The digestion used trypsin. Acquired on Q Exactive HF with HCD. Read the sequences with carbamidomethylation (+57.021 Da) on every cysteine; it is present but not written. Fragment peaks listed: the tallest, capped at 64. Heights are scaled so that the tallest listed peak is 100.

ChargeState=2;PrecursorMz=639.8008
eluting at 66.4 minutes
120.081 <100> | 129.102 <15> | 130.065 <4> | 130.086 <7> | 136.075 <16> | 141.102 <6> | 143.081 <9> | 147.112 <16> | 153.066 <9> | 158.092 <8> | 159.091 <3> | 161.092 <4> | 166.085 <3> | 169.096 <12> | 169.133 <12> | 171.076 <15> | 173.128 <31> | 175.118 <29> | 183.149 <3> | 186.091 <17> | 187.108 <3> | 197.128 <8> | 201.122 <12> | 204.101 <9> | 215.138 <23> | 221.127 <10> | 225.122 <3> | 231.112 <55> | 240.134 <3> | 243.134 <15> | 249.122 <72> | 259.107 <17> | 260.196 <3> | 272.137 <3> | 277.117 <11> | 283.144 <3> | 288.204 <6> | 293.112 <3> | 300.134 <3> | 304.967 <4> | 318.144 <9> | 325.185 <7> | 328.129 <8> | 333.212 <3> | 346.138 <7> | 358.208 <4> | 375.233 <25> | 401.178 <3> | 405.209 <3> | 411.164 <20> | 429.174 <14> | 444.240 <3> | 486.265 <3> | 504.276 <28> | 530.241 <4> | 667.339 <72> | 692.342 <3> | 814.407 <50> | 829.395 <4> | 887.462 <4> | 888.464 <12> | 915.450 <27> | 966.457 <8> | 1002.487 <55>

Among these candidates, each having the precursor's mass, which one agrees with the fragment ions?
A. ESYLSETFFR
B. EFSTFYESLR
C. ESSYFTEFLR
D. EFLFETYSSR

Choice B, EFSTFYESLR. Matched ions (b and y): 1 for A, 9 for B, 2 for C and 3 for D.

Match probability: 0.99
Peak identities:
120.081: immonium F
249.122: a2
667.339: y5
1002.487: y8
814.407: y6
173.128: int(SL-CO)
175.118: y1
504.276: y4
915.450: y7
375.233: y3
259.107: b2-H2O
136.075: immonium Y
201.122: int(SL)
277.117: b2
158.092: y1-NH3
346.138: b3-H2O
288.204: y2
358.208: y3-NH3
293.112: int(YE)
486.265: y4-H2O